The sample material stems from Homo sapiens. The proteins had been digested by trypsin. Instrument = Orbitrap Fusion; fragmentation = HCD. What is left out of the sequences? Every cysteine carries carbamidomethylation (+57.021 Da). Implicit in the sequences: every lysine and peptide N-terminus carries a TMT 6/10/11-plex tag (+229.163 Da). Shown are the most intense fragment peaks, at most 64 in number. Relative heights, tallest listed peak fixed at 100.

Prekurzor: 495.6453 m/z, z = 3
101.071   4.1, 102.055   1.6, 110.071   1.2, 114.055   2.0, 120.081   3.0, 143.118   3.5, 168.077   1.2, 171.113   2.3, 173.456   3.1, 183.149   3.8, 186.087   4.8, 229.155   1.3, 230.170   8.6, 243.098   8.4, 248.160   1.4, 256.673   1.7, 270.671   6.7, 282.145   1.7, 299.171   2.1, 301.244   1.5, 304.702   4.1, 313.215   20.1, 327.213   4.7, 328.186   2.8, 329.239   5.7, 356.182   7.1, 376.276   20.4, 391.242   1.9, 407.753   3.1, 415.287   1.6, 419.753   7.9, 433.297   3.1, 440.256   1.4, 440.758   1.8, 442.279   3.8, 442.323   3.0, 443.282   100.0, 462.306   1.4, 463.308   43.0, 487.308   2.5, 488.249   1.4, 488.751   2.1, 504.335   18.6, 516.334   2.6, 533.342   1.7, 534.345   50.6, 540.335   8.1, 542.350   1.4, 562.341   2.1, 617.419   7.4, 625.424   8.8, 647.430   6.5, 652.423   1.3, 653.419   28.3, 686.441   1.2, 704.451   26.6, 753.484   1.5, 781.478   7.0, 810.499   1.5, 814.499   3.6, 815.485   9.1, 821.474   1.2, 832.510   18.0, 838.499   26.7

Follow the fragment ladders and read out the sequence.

For precursor m/z 495.6453 and charge 3+: neutral mass 1483.914 Da.

Take water plus a proton (19.018) as the start and read the y series from the C-terminus:
y1 376.276: +357.258 = K(+229.16)
y2 463.308: +87.032 = S
y3 534.345: +71.037 = A
y4 647.430: +113.085 = L/I
y5 704.451: +57.021 = G
y6 832.510: +128.059 = Q
Mass difference, last y ion to MH+: 652.41 = a gap, not read here

Reading the b ions from the N-terminus, with a proton (1.007) as the start:
b1 329.239: +328.232 = V with the terminal +229.16
b2 443.282: +114.043 = N
b3 540.335: +97.053 = P
b4 653.419: +113.084 = L/I
b5 781.478: +128.059 = Q
b6 838.499: +57.021 = G

The peptide comes out as VNPIQGLASK, calculated mass 1483.913 Da. Note that the steps do not separate L from I.

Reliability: very high
Labelled peaks: 376.276 (y1), 463.308 (y2), 534.345 (y3), 647.430 (y4), 704.451 (y5), 832.510 (y6), 329.239 (b1), 443.282 (b2), 540.335 (b3), 653.419 (b4), 781.478 (b5), 838.499 (b6), 516.334 (y3-H2O), 686.441 (y5-H2O), 814.499 (y6-H2O), 815.485 (y6-NH3), 407.753 (y6-H2O^2), 821.474 (b6-NH3), 301.244 (a1), 415.287 (a2), 625.424 (a4), 753.484 (a5), 810.499 (a6), 143.118 (int. GL-CO), 171.113 (int. GL), 186.087 (int. QG), 299.171 (int. IQG), 101.071 (Q immonium), 230.170 (intact tag)